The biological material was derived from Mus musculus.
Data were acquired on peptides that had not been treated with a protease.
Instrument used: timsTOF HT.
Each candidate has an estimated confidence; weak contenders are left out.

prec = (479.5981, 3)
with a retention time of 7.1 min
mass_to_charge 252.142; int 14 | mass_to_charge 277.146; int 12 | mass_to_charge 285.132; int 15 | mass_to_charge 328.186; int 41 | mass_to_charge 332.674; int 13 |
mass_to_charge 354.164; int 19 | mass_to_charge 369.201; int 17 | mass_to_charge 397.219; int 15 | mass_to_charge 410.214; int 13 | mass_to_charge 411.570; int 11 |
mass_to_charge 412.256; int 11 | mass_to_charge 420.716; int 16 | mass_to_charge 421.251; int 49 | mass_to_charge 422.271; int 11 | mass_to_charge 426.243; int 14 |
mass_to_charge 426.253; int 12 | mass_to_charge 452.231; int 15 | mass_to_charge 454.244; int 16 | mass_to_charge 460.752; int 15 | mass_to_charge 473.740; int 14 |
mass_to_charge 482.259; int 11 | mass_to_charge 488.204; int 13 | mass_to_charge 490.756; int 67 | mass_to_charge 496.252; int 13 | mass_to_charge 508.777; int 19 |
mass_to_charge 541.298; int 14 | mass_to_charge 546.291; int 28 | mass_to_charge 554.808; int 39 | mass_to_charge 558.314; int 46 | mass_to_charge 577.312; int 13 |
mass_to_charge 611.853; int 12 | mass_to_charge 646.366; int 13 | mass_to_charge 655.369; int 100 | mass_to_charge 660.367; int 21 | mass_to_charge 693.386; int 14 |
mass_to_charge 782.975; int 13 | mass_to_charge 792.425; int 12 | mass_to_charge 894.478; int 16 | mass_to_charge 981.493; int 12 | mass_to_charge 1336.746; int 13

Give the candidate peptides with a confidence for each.
#1 TNLKSTHPHFVR (near certain)

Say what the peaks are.
421.251 = y3; 558.314 = y4; 655.369 = y5; 328.186 = y5^2; 792.425 = y6; 490.756 = y8^2; 554.808 = y9^2; 508.777 = b9^2; 541.298 = y4-NH3; 546.291 = y9-NH3^2; 285.132 = internal-HF; 454.244 = internal-KSTH

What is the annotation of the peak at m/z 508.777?
At m/z 508.777 the ion is b9^2, which denotes the first 9 residues (TNLKSTHPH), charge 2+.

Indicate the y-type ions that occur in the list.
y3, y4, y5, y6, y8 and y9.

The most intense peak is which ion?
The signal at m/z 655.369 corresponds to y5, namely the last 5 residues (PHFVR), charge 1+.